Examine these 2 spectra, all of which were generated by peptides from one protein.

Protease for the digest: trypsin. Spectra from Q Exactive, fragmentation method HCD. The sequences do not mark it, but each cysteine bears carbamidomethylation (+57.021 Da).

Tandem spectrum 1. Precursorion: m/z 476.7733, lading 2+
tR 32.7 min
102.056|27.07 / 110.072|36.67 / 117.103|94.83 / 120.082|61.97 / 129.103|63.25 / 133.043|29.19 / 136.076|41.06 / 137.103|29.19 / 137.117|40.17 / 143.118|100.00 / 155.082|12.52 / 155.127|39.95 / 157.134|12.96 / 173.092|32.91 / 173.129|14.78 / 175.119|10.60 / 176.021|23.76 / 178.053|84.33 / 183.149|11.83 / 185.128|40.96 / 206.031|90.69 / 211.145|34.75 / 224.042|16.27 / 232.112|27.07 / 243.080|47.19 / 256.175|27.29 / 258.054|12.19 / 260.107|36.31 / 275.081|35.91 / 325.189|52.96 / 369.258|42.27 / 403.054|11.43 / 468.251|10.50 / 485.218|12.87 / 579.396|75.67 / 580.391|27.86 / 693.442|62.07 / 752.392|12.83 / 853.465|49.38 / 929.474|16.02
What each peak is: 579.396: y5; 693.442: y6; 325.189: internal-NPI; 853.465: y7; 369.258: y3; 137.117: y1-H2O; 155.127: y1; 260.107: b2; 133.043: imm. C(cam); 256.175: y2; 232.112: a2; 485.218: internal-CNPI
What it could be:
* VCNPIITK(+8) - 99%

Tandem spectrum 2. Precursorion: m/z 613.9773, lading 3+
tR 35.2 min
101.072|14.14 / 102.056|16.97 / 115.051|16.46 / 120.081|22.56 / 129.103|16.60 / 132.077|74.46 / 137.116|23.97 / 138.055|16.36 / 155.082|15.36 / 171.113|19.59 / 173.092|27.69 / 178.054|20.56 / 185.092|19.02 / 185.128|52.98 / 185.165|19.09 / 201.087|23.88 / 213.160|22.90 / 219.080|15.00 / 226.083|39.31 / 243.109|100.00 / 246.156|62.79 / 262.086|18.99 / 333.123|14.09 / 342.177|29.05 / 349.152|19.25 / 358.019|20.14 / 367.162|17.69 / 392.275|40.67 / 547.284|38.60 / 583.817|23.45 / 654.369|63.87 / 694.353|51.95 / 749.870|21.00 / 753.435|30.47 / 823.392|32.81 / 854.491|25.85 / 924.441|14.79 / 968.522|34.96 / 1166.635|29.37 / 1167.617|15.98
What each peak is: 243.109: b2; 654.369: y5; 185.128: y1; 392.275: y3; 226.083: b2-NH3; 968.522: y8; 753.435: y6; 1166.635: y10; 342.177: b3; 854.491: y7; 583.817: y10^2; 120.081: imm. F; 749.870: y13^2; 171.113: internal-VA; 262.086: internal-M(ox)N; 219.080: internal-AM(ox); 101.072: imm. Q; 333.123: internal-AM(ox)N
What it could be:
* NQVAM(ox)NPTNTVFDAK(+8)R(+10) - 99%

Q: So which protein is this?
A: Heat shock cognate 71 kDa protein (HSPA8, P11142, Homo sapiens).

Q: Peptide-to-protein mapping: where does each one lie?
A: NQVAMNPTNTVFDAKR (57-72), VCNPIITK (602-609).

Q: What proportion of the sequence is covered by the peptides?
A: 24 of 646 residues; coverage 4%.